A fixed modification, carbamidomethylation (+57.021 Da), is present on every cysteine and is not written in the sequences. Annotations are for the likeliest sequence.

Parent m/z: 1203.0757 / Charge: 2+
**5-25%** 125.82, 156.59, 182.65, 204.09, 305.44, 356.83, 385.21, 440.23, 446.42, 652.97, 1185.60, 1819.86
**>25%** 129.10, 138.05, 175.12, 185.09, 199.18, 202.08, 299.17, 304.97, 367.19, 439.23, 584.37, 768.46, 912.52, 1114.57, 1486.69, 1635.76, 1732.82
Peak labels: 584.37 y_6+, 768.46 y_8+, 912.52 y_10+, 1114.57 y_12+, 1185.60 y_13+, 1635.76 y_17+, 1732.82 y_18+, 1819.86 y_19+, 202.08 b_2+, 129.10 y_1-H2O+, 385.21 int. SPSI
Likeliest peptide: NSSPSISPN(deam)TSFASDGSPSPLGGIK
P(correct): 0.85
Next best: another sequence or form (0.15)
Formula: C102H161N27O40; Calculated monoisotopic mass: 2404.1394 Da; Precursor error: -1.1 ppm; Bonds covered: 9 of 24; Taxon: Mus musculus; Measured neutral mass: 2404.137 Da; Stretches of unproven order: N1-S2, S3-I6, N9-F12, S14-D15, G16-S17, P18-S19, P20-K25

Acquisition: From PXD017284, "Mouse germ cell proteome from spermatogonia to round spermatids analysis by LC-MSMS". Source organism: Mus musculus. Sample conditions: material: male germ cells; fraction: fraction 2. Cleavage enzyme: trypsin. Instrument and fragmentation method: Q Exactive HF, HCD.